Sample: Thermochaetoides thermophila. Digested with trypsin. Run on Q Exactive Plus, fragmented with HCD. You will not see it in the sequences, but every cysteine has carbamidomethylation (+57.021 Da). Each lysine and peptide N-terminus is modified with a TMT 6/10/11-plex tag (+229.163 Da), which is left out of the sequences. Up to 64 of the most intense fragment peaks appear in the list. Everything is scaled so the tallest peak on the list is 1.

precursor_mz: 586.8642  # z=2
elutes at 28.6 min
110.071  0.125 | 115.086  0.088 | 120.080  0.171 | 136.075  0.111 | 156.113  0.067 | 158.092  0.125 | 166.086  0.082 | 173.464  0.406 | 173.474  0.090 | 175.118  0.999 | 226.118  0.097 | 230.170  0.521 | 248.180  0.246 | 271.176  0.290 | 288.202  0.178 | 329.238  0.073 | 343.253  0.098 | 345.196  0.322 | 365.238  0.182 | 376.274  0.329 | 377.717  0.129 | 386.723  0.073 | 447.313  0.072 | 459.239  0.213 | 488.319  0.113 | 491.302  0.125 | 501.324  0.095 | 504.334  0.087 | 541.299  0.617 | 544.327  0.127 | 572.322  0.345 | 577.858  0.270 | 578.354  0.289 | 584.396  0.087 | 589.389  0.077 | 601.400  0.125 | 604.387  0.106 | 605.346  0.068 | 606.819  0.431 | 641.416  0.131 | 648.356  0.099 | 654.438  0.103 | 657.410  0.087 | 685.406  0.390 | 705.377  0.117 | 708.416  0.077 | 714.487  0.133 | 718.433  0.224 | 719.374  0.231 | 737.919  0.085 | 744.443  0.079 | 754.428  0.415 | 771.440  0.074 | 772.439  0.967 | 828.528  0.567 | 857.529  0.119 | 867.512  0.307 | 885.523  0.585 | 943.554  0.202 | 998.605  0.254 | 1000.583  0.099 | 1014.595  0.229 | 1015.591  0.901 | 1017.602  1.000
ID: N(+0.98)NLLSIIR
Match probability: 99%
Chemical formula: C49[13C]4H94N13[15N]O15; Precursor mass error: +0.9 ppm; Explained intensity: 50%; Cleavages seen: 7 of 7; Species: Chaetomium thermophilum; Precursor neutral mass: 1171.714 Da
Ion assignments: 158.092 y1-17 | 175.118 y1 | 230.170 intact tag | 271.176 y2-17 | 288.202 y2 | 345.196 b1 | 459.239 b2 | 488.319 y4 | 544.327 a3 | 572.322 b3 | 577.858 precursor-18(2+) | 578.354 precursor-17(2+) | 601.400 y5 | 657.410 a4 | 685.406 b4 | 714.487 y6 | 744.443 a5 | 754.428 b5-18 | 772.439 b5 | 828.528 y7 | 857.529 a6 | 867.512 b6-18 | 885.523 b6 | 998.605 b7